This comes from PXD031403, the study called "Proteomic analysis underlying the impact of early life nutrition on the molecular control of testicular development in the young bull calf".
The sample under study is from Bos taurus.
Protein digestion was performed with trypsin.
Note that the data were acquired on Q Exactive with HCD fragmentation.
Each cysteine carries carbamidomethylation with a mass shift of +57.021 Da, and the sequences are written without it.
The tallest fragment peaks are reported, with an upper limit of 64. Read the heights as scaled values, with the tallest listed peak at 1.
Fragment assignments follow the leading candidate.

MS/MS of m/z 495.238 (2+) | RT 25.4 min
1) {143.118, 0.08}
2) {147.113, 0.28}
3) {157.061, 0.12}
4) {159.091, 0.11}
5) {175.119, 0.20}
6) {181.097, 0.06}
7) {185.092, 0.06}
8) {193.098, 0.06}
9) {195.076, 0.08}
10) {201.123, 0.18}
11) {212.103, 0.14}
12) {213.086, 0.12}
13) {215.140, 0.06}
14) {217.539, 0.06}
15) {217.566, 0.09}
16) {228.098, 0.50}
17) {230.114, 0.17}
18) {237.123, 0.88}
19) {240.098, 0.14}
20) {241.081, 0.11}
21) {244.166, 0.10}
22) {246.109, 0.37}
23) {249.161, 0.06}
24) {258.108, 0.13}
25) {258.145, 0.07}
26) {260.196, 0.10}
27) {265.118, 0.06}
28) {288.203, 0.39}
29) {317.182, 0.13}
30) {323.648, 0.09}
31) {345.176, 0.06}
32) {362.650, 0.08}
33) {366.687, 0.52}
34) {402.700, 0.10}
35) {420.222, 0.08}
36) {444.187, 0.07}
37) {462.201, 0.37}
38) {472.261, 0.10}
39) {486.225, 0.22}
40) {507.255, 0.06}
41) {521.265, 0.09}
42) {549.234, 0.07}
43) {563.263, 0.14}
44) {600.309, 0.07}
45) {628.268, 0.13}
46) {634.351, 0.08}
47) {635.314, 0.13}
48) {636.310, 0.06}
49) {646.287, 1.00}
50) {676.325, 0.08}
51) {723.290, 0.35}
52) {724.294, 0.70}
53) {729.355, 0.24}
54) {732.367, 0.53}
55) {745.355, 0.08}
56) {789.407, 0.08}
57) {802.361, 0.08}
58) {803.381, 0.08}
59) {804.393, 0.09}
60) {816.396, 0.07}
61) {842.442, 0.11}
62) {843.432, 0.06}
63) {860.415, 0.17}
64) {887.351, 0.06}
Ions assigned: 147.113: y1+ +K; 420.222: y3+ +WS; 507.255: y4+ +S; 635.314: y6+ +GA; 732.367: y7+ +P; 366.687: y7++; 258.108: b2+ +QE; 240.098: b2-H2O+; 241.081: b2-NH3+; 230.114: a2+; 159.091: imm. W
Shortlist: {"QEPGASWSK": "almost certain"}
PTMs: none; Calculated monoisotopic mass: 988.4614 Da; Matched intensity: 20%; Source protein: Tether containing UBX domain for GLUT4 (ASPSCR1, A5PK76); Taxon: Bos taurus; Residues whose order the peaks leave open: Q1-E2, G4-A5, W7-S8